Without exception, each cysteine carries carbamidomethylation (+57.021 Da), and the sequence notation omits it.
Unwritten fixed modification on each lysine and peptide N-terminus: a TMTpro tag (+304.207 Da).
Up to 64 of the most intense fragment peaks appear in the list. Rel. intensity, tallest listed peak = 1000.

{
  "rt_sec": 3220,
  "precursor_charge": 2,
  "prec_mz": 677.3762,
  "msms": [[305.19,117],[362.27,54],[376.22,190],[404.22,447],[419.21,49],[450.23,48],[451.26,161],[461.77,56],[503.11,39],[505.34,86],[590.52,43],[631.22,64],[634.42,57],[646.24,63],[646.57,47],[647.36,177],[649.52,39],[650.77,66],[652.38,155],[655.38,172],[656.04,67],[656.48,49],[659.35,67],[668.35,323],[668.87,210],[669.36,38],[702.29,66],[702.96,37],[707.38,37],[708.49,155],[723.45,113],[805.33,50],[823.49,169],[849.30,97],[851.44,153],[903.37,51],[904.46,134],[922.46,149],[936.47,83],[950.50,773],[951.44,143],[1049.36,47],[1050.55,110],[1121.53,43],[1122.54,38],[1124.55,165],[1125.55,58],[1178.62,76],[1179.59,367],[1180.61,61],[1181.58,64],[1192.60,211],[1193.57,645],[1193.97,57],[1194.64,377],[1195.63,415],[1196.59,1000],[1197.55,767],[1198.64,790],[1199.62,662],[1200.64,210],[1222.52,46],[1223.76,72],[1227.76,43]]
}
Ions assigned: y5 at 631.22; y6 at 702.29; y7 at 849.30; y8 at 950.50; b1 at 404.22; b2 at 505.34; b3 at 652.38; b4 at 723.45; b5 at 851.44; b6 at 922.46; b7 at 1050.55; b8 at 1179.59; b3-H2O at 634.42; b6-H2O at 904.46; a1 at 376.22; a5 at 823.49; prec-H2O^2+ at 668.35; y8 isotope at 951.44; b8 isotope at 1180.61
Possible sequences:
* VTFAQAQER	99%
Modified residues: only the fixed ones
Elemental formula: C53[13C]7H97N15[15N]2O18
Calculated mass: 1352.7373 Da
Intensity explained: 32%
Backbone bonds with an ion: 8 of 8
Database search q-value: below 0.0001

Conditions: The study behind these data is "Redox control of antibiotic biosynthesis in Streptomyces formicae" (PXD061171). The analysed material came from Streptomyces formicae. Conditions of this sample: material: whole-cell biomass; medium: SFM agar; time: 5 days growth. Proteins were proteolysed with trypsin. The measurements used Orbitrap Eclipse as the mass spectrometer and CID for fragmentation. Low-resolution MS/MS; allow 0.5 m/z on fragment masses.